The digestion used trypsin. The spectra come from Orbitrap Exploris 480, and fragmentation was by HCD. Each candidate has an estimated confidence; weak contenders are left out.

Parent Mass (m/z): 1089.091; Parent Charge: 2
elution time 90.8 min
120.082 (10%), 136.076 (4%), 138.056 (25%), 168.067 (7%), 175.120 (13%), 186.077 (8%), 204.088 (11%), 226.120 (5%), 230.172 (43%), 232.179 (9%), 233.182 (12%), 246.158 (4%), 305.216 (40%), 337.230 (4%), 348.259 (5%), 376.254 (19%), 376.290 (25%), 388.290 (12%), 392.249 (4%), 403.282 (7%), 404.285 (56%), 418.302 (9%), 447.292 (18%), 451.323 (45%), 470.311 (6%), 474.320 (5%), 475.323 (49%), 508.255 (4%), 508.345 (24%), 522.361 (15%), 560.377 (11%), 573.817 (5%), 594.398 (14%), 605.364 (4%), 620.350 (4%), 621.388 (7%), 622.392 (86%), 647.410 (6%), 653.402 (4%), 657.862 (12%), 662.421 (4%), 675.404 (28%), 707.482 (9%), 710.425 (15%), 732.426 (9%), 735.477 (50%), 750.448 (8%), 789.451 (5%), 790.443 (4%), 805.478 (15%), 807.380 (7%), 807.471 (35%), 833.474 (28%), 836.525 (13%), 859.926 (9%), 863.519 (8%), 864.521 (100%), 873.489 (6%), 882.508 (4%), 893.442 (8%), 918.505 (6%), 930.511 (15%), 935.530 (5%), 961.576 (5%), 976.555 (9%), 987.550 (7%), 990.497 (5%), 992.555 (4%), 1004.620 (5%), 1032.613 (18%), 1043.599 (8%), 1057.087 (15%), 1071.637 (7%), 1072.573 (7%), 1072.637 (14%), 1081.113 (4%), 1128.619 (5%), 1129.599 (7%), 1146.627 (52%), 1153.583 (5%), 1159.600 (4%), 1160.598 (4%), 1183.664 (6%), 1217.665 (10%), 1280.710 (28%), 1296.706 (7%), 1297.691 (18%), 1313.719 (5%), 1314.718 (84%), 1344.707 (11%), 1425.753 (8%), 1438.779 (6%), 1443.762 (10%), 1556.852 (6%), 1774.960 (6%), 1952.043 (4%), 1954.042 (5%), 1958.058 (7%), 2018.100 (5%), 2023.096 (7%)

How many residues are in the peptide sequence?
16 residues long.

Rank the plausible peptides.
[TMTpro]-AALDGTPGM[Oxidation]IGYGMAK[TMTpro], secure

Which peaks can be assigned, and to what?
451.323	y1
522.361	y2
653.402	y3
710.425	y4
873.489	y5
1043.599	y7
1344.707	y10
376.254	b1
447.292	b2
560.377	b3
675.404	b4
732.426	b5
833.474	b6
987.550	b8
1280.710	y10-CH4SO
1438.779	y12-CH4SO
1183.664	b10-CH4SO
348.259	a1
647.410	a4
805.478	a6
1057.087	precursor-CH4SO++
136.076	imm(Y)
305.216	whole tag

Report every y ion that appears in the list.
y1, y2, y3, y4, y5, y7 and y10.